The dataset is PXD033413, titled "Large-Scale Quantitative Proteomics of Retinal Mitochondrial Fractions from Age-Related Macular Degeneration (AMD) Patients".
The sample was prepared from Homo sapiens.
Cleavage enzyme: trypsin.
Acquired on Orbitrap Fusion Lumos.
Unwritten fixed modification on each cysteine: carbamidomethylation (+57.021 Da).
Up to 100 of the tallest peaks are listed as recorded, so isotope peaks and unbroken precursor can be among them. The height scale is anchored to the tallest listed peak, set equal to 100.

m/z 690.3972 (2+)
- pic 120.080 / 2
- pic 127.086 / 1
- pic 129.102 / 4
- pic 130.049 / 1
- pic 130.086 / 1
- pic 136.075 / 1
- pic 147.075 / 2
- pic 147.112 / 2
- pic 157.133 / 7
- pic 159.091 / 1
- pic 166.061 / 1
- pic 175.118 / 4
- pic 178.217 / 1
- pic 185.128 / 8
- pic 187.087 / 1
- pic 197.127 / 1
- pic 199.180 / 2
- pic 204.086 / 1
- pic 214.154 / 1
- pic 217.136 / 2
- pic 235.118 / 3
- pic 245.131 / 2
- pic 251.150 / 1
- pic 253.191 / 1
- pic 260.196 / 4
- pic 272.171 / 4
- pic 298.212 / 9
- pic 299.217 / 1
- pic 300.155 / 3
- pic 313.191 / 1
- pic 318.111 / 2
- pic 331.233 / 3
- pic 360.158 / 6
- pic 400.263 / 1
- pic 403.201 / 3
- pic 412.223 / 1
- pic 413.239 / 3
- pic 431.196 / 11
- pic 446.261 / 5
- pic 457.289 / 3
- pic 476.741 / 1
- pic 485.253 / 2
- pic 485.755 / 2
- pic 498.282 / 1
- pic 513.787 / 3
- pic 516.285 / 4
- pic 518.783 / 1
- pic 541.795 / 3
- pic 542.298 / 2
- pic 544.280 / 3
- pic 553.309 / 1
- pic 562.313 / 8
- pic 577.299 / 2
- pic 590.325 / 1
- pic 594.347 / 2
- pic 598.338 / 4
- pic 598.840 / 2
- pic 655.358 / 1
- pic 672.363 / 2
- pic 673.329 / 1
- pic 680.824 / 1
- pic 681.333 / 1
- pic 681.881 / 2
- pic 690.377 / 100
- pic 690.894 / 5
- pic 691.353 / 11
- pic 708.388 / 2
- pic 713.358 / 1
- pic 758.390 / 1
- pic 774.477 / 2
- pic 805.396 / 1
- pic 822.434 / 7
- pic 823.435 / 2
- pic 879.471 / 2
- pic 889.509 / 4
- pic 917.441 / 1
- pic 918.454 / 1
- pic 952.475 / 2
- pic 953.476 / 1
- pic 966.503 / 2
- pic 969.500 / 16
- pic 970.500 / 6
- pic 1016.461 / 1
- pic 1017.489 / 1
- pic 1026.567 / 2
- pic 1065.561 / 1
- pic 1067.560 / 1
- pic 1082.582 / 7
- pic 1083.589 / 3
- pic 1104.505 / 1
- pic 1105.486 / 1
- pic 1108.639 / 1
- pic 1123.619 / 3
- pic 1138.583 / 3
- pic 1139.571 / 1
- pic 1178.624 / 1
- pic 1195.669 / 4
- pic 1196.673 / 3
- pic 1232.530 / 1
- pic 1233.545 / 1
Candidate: AILIFNNHGKPR (0.99)
Modified residues: none
Mass error: -2.5 ppm
Intensity explained: 31%
Cleavages seen: 10 of 11
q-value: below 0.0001
Protein: AP-3 complex subunit sigma-1 (AP3S1, Q92572)
Taxon: Homo sapiens
Neutral mass: 1378.780 Da
Stretches of unproven order: A1-I2
Marked peaks: 120.080 imm(F), 157.133 a2, 175.118 y1, 185.128 b2, 272.171 y2, 298.212 b3, 299.217 b3 isotope, 400.263 y3, 457.289 y4, 476.741 y8-NH3^2, 485.253 y8^2, 485.755 y8^2 isotope, 541.795 y9^2, 542.298 y9^2 isotope, 594.347 y5, 598.338 y10^2, 598.840 y10^2 isotope, 681.881 p-NH3^2, 708.388 y6, 822.434 y7, 823.435 y7 isotope, 952.475 y8-NH3, 953.476 y8-NH3 isotope, 969.500 y8, 970.500 y8 isotope, 1065.561 y9-NH3, 1082.582 y9, 1083.589 y9 isotope, 1195.669 y10, 1196.673 y10 isotope